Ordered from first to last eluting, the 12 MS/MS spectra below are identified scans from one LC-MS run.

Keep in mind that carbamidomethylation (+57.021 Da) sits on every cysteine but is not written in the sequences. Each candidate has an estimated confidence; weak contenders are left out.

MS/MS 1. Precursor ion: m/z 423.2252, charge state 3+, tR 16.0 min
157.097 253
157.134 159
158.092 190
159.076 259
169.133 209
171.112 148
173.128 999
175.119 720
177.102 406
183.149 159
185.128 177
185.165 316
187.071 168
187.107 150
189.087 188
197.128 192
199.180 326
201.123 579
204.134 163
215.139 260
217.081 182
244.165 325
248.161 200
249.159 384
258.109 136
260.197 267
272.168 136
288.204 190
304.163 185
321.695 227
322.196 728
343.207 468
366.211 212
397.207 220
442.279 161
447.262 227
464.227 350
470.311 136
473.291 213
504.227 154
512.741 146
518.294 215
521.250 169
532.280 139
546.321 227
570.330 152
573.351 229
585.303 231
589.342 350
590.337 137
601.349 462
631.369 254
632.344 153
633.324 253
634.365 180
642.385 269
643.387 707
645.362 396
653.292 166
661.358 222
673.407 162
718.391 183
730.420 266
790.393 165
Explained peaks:
248.161,y2 +TK
661.358,y6
790.393,y7 +E
464.227,y8^2 +H
521.250,y9^2 +N
304.163,b5^2
512.741,y9-NH3^2
199.180,a2
Suggested sequence: LLNHENAEVTK - 90%
Residues the ladder does not order: N6-V9, T10-K11

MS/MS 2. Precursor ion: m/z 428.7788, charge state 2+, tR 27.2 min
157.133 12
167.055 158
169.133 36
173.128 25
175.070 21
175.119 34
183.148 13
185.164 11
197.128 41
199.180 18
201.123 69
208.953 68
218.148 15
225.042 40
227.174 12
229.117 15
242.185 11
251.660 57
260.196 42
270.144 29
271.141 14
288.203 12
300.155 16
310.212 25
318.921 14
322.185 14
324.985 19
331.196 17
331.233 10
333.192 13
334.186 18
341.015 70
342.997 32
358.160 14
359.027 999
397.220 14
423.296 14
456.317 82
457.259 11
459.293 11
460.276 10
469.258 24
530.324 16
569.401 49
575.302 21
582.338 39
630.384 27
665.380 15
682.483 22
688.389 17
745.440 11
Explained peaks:
260.196,y2 +LK
456.317,y4 +PV
569.401,y5 +L
682.483,y6 +I
175.070,b2 +SS
242.185,y2-H2O
270.144,b3-H2O
Suggested sequence: SSILPVLK - 90%
Residues the ladder does not order: P5-V6, L7-K8
Probable second peptide in the scan: M(+15.99)IHPVIDELAK/3 at m/z 427.90, with y2 218.148, y3 331.233, y4 460.276, y5 575.302, y6 688.389

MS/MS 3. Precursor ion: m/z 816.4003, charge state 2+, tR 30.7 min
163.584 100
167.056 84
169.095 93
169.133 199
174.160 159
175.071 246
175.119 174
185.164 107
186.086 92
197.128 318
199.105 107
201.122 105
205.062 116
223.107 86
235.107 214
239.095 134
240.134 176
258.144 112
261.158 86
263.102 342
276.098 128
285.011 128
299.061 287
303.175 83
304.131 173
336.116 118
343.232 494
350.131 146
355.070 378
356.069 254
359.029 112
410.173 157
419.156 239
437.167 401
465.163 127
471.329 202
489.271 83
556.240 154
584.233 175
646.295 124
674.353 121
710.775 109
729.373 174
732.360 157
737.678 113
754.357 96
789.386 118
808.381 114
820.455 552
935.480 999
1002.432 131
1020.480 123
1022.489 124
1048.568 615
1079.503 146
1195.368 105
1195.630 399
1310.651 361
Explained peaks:
343.232,y3 +PVK
471.329,y4 +K
820.455,y7 +GYE
935.480,y8 +D
1048.568,y9 +I
1195.630,y10 +F
1310.651,y11 +D
729.373,y12^2 +F
175.071,b2 +SS
437.167,b4 +FD
584.233,b5 +F
304.131,b3-H2O
419.156,b4-H2O
556.240,a5
169.133,int. PV-CO
197.128,int. PV
235.107,int. SF
240.134,int. EK-H2O
258.144,int. EK
261.158,int. FI
263.102,int. FD
336.116,int. DGY
350.131,int. SFD
465.163,int. DGYE
Suggested sequence: SSFDFIDGYEKPVK - 99%
Residues the ladder does not order: G8-E10, P12-K14

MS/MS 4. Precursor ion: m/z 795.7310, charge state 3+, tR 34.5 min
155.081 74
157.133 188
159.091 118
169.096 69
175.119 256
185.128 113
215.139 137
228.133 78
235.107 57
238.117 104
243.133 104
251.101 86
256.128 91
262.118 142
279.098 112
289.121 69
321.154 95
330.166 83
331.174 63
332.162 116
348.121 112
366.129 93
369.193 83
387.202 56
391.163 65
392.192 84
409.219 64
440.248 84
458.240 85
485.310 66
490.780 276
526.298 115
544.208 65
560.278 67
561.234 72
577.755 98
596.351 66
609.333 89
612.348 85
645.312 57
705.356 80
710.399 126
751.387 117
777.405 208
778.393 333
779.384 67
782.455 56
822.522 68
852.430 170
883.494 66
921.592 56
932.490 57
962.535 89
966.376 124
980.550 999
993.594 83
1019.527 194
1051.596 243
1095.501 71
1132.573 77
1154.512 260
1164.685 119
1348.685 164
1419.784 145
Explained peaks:
612.348,y6
782.455,y8 +GL
883.494,y9 +T
980.550,y10 +P
490.780,y10^2
1051.596,y11 +A
526.298,y11^2
1164.685,y12 +L
1419.784,y15 +PGT
710.399,y15^2
185.128,b2 +AI
332.162,b3 +M(+15.99)
561.234,b5 +ND
966.376,b8 +FEE
962.535,y10-H2O
544.208,b5-NH3
157.133,a2
228.133,int. LGG
238.117,int. PGT-H2O
256.128,int. PGT
409.219,int. TGLH
440.248,int. PGTLA
Suggested sequence: AIM(+15.99)NDFEEPGTLAPTGLHLGGTK - 90%
From protein: Profilin (LOC104226181, A0A1U7WGL4); Residues the ladder does not order: A1-I2, N4-D5, F6-E8, P9-T11, G16-L17, H18-K23
Probable second peptide in the scan: IESELSNICDGILK/2 at m/z 795.91, with b2 243.133, b3 330.166, y6 705.356, y8 932.490, y12 1348.685

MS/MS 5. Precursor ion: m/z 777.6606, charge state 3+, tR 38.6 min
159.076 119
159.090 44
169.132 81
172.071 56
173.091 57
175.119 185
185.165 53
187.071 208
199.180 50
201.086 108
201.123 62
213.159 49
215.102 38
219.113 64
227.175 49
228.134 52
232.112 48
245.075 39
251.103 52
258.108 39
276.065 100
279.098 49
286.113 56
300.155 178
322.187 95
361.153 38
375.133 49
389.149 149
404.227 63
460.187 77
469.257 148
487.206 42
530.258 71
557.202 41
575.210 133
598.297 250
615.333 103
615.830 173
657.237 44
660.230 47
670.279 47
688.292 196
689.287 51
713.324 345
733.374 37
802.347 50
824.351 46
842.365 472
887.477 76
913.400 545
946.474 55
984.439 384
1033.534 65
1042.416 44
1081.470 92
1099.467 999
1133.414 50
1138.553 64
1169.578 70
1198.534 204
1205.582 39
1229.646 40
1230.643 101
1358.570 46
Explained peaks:
175.119,y1 +R
322.187,y2 +F
469.257,y3 +F
598.297,y4 +E
713.324,y5 +D
842.365,y6 +E
913.400,y7 +A
984.439,y8 +A
1099.467,y9 +D
1198.534,y10 +V
1358.570,y11 +C
187.071,b2 +GE
300.155,b3 +I
460.187,b4 +C
575.210,b5 +D
688.292,b6 +I
802.347,b7 +N
824.351,y6-H2O
557.202,b5-H2O
670.279,b6-H2O
159.076,a2
172.071,int. NG
173.091,int. AE-CO
201.086,int. AE
215.102,int. VD
228.134,int. IN
245.075,int. ED
258.108,int. DAA
276.065,int. CD
286.113,int. NGN
375.133,int. CVD
389.149,int. ICD
Suggested sequence: GEICDINGNCVDAAEDEFFR - 99%
From protein: F-ATPase gamma subunit (LOC104212794, A0A1U7VDR1); Residues the ladder does not order: G1-E2, G8-N9

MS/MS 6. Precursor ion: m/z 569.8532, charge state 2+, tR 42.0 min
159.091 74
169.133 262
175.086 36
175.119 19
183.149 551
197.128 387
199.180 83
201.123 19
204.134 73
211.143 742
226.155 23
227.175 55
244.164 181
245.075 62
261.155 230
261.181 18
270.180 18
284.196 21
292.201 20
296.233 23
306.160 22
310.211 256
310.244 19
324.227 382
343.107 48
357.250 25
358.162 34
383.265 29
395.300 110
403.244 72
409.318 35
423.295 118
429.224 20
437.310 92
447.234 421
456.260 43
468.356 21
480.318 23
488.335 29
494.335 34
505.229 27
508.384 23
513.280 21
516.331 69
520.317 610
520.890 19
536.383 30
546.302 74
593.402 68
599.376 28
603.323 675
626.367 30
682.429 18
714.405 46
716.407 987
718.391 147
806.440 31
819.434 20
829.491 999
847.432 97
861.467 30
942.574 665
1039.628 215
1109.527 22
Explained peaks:
204.134,y2 +GK
261.155,y3 +G
447.234,y4 +W
546.302,y5 +V
603.323,y6 +G
716.407,y7 +L
829.491,y8 +I
942.574,y9 +L
1039.628,y10 +P
520.317,y10^2
197.128,b2 +VP
310.211,b3 +L
423.295,b4 +I
536.383,b5 +L
593.402,b6 +G
429.224,y4-H2O
292.201,b3-H2O
169.133,a2
395.300,a4
508.384,a5
183.149,int. PL-CO
199.180,int. LI-CO
211.143,int. PL
227.175,int. LI
270.180,int. LGV
284.196,int. ILG
324.227,int. PLI
383.265,int. ILGV
437.310,int. PLIL
456.260,int. LGVW
494.335,int. PLILG
159.091,W immonium
Suggested sequence: VPLILGVWGGK - 99%
Residues the ladder does not order: G10-K11

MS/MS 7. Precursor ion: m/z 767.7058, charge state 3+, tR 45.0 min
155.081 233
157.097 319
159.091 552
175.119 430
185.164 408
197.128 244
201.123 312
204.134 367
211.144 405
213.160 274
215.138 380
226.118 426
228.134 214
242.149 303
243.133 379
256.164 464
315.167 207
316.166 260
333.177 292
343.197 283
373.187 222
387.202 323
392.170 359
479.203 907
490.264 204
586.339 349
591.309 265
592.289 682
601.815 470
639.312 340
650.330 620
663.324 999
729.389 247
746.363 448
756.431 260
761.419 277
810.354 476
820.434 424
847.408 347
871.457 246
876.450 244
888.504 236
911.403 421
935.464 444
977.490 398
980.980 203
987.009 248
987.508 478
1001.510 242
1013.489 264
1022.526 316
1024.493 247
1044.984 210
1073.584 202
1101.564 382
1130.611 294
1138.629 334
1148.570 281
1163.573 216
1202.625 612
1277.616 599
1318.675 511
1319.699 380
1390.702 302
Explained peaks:
175.119,y1 +R
392.170,y3 +GC
479.203,y4 +S
592.289,y5 +L
663.324,y6 +A
810.354,y7 +M(+15.99)
911.403,y8 +T
1024.493,y9 +L
1044.984,y17^2
213.160,b2 +VL
1001.510,b8
1148.570,b9 +F
1277.616,b10 +E
639.312,b10^2
1390.702,b11 +L
746.363,y7-CH4SO
847.408,y8-CH4SO
185.164,a2
Suggested sequence: VLQM(+15.99)LRDEFELTM(+15.99)ALSGCR - 99%
Residues the ladder does not order: V1-L2, Q3-E8, G17-C18
Probable second peptide in the scan: VGVASVMSHISTGGGASLELLEGK/3 at m/z 767.07, with b2 157.097, y2 204.134, b3 256.164, y3 333.177, y8 888.504, y11 1073.584, y12 1130.611

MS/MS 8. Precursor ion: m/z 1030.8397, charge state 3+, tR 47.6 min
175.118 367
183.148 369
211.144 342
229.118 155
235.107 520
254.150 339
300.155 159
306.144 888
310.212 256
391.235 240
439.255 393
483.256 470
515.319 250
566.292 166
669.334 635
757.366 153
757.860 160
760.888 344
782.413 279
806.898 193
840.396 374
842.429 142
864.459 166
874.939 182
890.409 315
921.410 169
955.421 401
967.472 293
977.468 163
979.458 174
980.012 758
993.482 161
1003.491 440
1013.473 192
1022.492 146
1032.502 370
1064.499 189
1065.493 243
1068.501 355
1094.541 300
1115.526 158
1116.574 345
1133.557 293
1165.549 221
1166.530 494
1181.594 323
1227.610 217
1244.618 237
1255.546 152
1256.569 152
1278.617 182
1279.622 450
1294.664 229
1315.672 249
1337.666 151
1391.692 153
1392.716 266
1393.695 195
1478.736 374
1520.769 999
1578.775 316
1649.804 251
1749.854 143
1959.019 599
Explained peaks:
890.409,y8
1003.491,y9 +I
1116.574,y10 +L
1244.618,y11 +Q
1315.672,y12 +A
1478.736,y13 +Y
1181.594,y22^2
300.155,b3 +IGE
842.429,b8
1013.473,b10 +GN
757.366,b15^2
806.898,b16^2 +V
1227.610,y11-NH3
979.458,b19-NH3^2
Suggested sequence: IGEADKDLGNTEGVNVYAQLIDEAEGLEK - 90%
Residues the ladder does not order: I1-E3, A4-D7, G9-N10, T11-N15, D22-K29

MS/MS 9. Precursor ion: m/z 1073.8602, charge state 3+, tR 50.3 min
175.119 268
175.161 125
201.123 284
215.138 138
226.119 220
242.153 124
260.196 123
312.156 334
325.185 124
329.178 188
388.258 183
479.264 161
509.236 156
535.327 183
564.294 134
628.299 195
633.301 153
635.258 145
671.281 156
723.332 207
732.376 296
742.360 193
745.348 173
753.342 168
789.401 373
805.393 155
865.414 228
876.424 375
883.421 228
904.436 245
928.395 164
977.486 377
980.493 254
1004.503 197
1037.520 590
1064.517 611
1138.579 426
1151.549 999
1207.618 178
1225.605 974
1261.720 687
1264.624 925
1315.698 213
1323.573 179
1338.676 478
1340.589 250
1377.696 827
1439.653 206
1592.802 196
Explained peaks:
388.258,y3 +LQK
535.327,y4 +F
980.493,y8
1037.520,y9 +G
1138.579,y10 +T
1225.605,y11 +S
1338.676,y12 +I
628.299,b5
928.395,b8 +GEN
1340.589,b12
1439.653,b13 +V
1207.618,y11-H2O
509.236,b4-H2O
Suggested sequence: YYTVTGENPDEAVLDTLISTGQSETFLQK - 90%
Residues the ladder does not order: Y1-T5, G6-N8, P9-A12, L14-L17, Q22-T25, L27-K29
Probable second peptide in the scan: TSYGFDVLLSSTSGPAFNAGR/2 at m/z 1074.03, with y1 175.119, y7 732.376, y8 789.401, b8 883.421, y10 977.486, y11 1064.517, y12 1151.549, y13 1264.624

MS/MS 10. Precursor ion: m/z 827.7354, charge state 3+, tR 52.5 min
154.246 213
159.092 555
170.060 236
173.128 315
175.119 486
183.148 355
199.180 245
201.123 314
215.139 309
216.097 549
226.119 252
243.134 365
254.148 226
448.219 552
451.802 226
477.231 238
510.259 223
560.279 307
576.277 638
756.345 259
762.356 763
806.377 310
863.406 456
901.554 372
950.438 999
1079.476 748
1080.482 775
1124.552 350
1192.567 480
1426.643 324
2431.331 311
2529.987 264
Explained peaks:
175.119,y1 +R
448.219,y4 +SAD
576.277,y5 +Q
762.356,y6 +W
863.406,y7 +T
950.438,y8 +S
1079.476,y9 +E
1192.567,y10 +L
1426.643,y12 +SF
216.097,b2 +TN
1124.552,b12-H2O
173.128,int. TV-CO
201.123,int. TV
215.139,int. TI
243.134,int. LE
159.092,W immonium
1080.482,y9 13C
Suggested sequence: TNPDGTVGVTISFLESTWQSADR - 90%
From protein: Protein TOC75-3, chloroplastic-like (LOC107815100, A0A1S4C5E5); Residues the ladder does not order: T1-N2, P3-I11, S12-F13, S20-D22

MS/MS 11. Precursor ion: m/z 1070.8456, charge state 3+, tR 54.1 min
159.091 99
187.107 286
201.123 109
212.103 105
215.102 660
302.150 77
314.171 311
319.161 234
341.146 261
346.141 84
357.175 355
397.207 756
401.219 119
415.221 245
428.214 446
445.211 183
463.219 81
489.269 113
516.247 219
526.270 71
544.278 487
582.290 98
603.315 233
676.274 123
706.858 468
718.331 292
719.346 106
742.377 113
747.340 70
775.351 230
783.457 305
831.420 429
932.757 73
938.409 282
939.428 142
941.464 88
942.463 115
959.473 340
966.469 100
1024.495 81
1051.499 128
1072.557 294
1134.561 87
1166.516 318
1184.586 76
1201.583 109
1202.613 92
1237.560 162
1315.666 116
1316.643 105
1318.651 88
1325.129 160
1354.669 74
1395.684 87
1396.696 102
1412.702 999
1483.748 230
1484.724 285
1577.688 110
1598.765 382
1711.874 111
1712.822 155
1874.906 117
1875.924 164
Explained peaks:
319.161,y3 +GDK
489.269,y5 +GL
603.315,y6 +N
718.331,y7 +D
831.420,y8 +L
959.473,y9 +Q
1072.557,y10 +L
1201.583,y11 +E
1315.666,y12 +N
1412.702,y13 +P
706.858,y13^2
1483.748,y14 +A
742.377,y14^2
1598.765,y15 +D
1711.874,y16 +L
1874.906,y17 +Y
1325.129,y24^2
215.102,b2 +DV
314.171,b3 +V
415.221,b4 +T
1237.560,b11
941.464,y9-H2O
942.463,y9-NH3
1184.586,y11-NH3
1395.684,y13-NH3
397.207,b4-H2O
544.278,b5-H2O
187.107,a2
201.123,int. VT
212.103,int. PN
302.150,int. FPG
341.146,int. PNE
357.175,int. NEL
401.219,int. PGFV
463.219,int. YLDA
516.247,int. PGFVD
582.290,int. PNELQ
676.274,int. PGFVDC
1396.696,y13-NH3 13C
1875.924,y17 13C
Suggested sequence: DVVTFPGFVDCVYLDAPNELQLDNGLGDK - 99%
Residues the ladder does not order: D1-V2, P6-C11, G25-L26, G27-K29

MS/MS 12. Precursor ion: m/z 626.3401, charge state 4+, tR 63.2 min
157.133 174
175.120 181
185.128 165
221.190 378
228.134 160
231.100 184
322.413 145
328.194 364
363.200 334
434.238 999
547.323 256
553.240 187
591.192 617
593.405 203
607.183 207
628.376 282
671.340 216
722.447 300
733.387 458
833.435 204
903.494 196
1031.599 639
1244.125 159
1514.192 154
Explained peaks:
175.120,y1 +R
363.200,y3 +ST
434.238,y4 +A
547.323,y5 +I
733.387,y7 +DA
903.494,y9 +GI
593.405,b6
722.447,b7 +E
157.133,int. AL-CO
185.128,int. AL
228.134,int. LN
231.100,int. TE
Suggested sequence: VPVALLEYSLNAVTEGIDAIASTR - 90%
Residues the ladder does not order: V1-L6, Y8-E15, G16-I17, D18-A19, S22-T23

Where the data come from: The specimen is from Nicotiana benthamiana. The sample: material: leaf; treatment: biotin labelling; time: 2 h; extract: streptavidin enrichment of biotinylated proteins. Enzyme used for proteolysis: trypsin. Recorded with HCD fragmentation (instrument: Q Exactive).